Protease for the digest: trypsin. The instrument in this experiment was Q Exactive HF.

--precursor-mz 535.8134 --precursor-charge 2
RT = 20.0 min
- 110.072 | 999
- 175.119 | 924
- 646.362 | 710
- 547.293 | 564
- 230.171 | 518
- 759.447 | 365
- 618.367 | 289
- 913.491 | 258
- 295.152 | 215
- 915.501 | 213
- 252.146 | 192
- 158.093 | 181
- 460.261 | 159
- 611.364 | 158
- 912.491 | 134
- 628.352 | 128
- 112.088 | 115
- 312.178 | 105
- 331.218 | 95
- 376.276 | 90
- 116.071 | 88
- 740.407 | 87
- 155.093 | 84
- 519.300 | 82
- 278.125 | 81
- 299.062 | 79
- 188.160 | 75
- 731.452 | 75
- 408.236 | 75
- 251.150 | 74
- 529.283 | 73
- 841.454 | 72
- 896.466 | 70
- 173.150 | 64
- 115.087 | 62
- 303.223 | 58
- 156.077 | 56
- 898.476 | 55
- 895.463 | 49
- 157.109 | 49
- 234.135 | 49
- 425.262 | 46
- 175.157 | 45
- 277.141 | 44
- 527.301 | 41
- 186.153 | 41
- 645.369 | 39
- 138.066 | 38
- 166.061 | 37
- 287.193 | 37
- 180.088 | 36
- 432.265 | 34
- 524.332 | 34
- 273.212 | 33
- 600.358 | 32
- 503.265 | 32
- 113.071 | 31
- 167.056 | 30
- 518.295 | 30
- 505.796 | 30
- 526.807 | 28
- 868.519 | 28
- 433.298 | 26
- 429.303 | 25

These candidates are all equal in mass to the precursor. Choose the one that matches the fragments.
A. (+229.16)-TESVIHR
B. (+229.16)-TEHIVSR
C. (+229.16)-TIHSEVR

A; (+229.16)-TESVIHR.

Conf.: 98%
Fragment assignments: 175.119 [y1] | 312.178 [y2] | 425.262 [y3] | 524.332 [y4] | 611.364 [y5] | 740.407 [y6] | 331.218 [b1] | 460.261 [b2] | 547.293 [b3] | 646.362 [b4] | 759.447 [b5] | 157.109 [y1-H2O] | 158.093 [y1-NH3] | 295.152 [y2-NH3] | 408.236 [y3-NH3] | 529.283 [b3-H2O] | 628.352 [b4-H2O] | 303.223 [a1] | 432.265 [a2] | 519.300 [a3] | 618.367 [a4] | 731.452 [a5] | 526.807 [prec-H2O++] | 527.301 [prec-NH3++] | 251.150 [IH internal] | 110.072 [imm(H)] | 112.088 [imm(R-NH3)] | 230.171 [intact tag]